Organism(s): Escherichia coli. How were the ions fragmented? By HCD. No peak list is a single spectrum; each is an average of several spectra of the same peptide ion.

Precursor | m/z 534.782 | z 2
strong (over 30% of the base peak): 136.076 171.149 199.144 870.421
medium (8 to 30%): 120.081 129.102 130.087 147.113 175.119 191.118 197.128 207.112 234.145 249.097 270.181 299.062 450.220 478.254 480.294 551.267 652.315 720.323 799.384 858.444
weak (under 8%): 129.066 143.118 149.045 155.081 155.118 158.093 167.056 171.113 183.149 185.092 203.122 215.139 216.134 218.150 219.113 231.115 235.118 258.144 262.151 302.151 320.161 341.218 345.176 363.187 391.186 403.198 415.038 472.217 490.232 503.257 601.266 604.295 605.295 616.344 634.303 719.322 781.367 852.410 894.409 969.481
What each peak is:
immonium F	120.081
y1-H2O	129.102
y1-NH3	130.087
int VA-CO	143.118
y1	147.113
int VA	171.113
a2	171.149
int AF-CO	191.118
b2	199.144
y2-H2O	216.134
int AF	219.113
y2	234.145
b3	270.181
int AFT-H2O	302.151
int AFT	320.161
y3-H2O	345.176
y3	363.187
y7-H2O++	391.186
y4	450.220
y5	551.267
y6-H2O	634.303
y6	652.315
y7-H2O	781.367
y7	799.384
y8-H2O	852.410
y8	870.421
y9	969.481
Best match: VVAFTTSESK
Match probability: 0.99
Also possible: nothing close
Calculated mass: 1067.5499 Da
Backbone bonds with an ion: 9 of 9